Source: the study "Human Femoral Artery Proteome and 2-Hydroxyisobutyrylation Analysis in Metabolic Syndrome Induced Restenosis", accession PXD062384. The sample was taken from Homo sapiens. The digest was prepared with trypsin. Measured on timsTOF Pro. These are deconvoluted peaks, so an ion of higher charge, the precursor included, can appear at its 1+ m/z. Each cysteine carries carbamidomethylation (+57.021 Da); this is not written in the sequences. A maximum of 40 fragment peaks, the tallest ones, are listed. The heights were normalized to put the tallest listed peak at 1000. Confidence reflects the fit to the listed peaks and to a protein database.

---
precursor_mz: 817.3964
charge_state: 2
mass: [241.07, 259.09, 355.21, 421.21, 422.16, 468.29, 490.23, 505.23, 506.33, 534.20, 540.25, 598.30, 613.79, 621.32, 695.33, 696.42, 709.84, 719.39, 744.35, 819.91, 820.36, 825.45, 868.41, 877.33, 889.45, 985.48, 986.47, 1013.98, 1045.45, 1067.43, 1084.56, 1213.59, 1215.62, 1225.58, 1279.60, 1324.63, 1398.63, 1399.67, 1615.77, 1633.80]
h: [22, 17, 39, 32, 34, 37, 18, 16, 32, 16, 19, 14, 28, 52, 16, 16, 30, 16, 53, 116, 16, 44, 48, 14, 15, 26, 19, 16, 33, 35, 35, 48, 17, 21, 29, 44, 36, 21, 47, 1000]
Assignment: KYEEVCEEVLHAK
Estimated probability: 0.99
Competing matches: n/a
Elemental formula: C71H112N18O24S | Theoretical neutral mass: 1632.7818 Da | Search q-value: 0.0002 | Protein match: Uveal autoantigen with coiled-coil domains and ankyrin repeats (UACA, Q9BZF9) | Protein positions: 1253-1265 | Species: Homo sapiens | Stretches of unproven order: K1-E3, H11-A12
Ion assignments: 355.21 y_3, 468.29 y_4, 825.45 y_7, 985.48 y_8, 1084.56 y_9, 1213.59 y_10, 421.21 b_3, 1067.43 b_8, 1279.60 b_10, 744.35 b_12++, 598.30 y_10-H2O++, 1324.63 y_11-H2O, 1398.63 b_11-H2O, 1633.80 precursor, 422.16 internal-YEE